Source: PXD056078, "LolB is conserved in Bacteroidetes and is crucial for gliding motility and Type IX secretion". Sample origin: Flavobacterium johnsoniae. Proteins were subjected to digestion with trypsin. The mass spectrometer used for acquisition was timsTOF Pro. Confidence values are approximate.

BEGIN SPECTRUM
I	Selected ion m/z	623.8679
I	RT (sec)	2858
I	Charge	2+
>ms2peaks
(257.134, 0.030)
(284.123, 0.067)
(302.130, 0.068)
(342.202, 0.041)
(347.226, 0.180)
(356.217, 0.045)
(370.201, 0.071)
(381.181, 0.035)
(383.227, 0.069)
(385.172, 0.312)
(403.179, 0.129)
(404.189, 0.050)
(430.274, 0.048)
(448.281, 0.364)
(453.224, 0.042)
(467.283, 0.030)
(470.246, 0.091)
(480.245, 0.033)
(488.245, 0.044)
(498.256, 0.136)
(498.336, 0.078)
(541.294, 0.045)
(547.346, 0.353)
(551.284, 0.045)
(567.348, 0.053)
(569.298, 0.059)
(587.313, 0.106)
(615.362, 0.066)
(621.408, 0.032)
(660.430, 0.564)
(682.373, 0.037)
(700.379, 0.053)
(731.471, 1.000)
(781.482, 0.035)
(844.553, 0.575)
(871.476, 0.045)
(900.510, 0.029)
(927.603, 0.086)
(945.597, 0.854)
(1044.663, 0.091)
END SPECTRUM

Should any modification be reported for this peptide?
No modification to report.

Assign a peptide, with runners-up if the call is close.
DSVTLALVTSLK (prob. 99%)

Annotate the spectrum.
[(284.123, "b3-H2O"), (302.130, "b3"), (347.226, "y3"), (385.172, "b4-H2O"), (403.179, "b4"), (430.274, "y4-H2O"), (448.281, "y4"), (498.256, "b5-H2O"), (547.346, "y5"), (569.298, "b6-H2O"), (587.313, "b6"), (615.362, "parent-NH3^2"), (660.430, "y6"), (682.373, "b7-H2O"), (700.379, "b7"), (731.471, "y7"), (844.553, "y8"), (900.510, "b9"), (927.603, "y9-H2O"), (945.597, "y9"), (1044.663, "y10")]